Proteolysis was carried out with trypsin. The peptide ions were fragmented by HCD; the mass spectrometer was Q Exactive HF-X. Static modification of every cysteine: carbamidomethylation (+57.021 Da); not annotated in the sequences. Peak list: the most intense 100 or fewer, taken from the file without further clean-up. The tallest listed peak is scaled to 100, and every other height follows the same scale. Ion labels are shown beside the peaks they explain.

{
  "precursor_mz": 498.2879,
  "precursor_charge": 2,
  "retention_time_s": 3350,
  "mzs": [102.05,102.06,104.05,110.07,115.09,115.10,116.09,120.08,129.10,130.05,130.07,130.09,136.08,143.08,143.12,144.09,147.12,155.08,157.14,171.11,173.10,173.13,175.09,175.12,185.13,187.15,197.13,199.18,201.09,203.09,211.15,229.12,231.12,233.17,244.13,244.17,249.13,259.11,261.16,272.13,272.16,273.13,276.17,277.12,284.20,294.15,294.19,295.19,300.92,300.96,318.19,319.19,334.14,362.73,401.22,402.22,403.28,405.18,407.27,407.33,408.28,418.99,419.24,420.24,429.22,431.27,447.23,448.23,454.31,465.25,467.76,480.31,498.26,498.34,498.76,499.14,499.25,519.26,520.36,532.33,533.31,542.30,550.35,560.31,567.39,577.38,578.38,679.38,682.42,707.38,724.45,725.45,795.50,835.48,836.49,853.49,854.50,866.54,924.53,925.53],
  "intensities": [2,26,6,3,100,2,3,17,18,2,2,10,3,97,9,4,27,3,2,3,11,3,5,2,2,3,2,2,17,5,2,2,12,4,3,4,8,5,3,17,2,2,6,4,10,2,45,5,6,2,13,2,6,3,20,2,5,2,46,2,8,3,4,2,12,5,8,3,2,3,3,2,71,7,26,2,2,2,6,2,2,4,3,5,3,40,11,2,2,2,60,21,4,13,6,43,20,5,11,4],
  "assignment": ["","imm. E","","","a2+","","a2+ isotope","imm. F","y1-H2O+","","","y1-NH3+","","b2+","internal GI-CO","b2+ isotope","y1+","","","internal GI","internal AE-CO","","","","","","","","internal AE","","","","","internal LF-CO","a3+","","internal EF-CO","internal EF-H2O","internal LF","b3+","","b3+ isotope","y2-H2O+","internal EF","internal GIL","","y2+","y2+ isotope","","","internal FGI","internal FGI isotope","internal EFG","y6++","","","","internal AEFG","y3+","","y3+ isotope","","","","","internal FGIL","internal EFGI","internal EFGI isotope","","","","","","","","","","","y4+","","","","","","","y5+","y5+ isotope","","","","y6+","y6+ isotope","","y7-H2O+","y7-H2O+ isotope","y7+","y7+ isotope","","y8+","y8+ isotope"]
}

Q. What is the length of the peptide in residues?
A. It contains 9 residues.

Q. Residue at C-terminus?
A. It is lysine (K).

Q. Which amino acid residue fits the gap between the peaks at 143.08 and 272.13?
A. The interval measures 129.05 and matches glutamate (E), residue mass 129.04.

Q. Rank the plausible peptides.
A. AAEFGILFK
Assignment confidence: almost certain
Other candidates: none

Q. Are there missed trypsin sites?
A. No, none.

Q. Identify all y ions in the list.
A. y1, y2, y3, y4, y5, y6, y7 and y8.

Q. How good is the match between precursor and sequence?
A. Calc. m/z 498.2817, error +12.5 ppm.